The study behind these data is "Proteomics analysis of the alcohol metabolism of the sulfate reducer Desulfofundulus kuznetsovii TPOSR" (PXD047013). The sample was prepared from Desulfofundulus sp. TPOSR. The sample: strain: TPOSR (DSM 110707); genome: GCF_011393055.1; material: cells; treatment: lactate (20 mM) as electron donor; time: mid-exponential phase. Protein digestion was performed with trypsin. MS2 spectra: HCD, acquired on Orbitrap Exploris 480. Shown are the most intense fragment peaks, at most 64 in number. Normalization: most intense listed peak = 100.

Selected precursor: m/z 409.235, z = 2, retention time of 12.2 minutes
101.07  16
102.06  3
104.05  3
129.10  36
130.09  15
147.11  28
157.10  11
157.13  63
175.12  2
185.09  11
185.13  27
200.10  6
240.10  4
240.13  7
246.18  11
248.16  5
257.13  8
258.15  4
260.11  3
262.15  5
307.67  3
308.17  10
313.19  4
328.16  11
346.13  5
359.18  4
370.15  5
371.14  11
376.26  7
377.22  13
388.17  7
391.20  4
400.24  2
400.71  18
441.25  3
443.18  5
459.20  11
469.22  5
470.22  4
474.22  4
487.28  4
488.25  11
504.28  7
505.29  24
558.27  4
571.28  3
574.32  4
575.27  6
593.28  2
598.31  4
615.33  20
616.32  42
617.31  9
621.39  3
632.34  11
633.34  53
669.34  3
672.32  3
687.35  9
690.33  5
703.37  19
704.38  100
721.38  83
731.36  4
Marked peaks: Q immonium = 101.07 | M immonium = 104.05 | y1-H2O = 129.10 | y1-NH3 = 130.09 | y1 = 147.11 | a2 = 157.13 | b2 = 185.13 | AQ internal = 200.10 | y2 = 246.18 | QQ internal = 257.13 | QM internal = 260.11 | b3 = 313.19 | AQQ internal = 328.16 | y3 = 377.22 | QQM internal = 388.17 | b4 = 441.25 | AQQM internal = 459.20 | y4-NH3 = 488.25 | y4 = 505.29 | y5-NH3 = 616.32 | y5 = 633.34 | y6-NH3 = 687.35 | y6 = 704.38
Best candidate: LAQQMVK
Reliability: 0.99
Modified residues: none | Monoisotopic mass: 816.4528 Da | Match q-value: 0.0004 | Neutral mass: 816.455 Da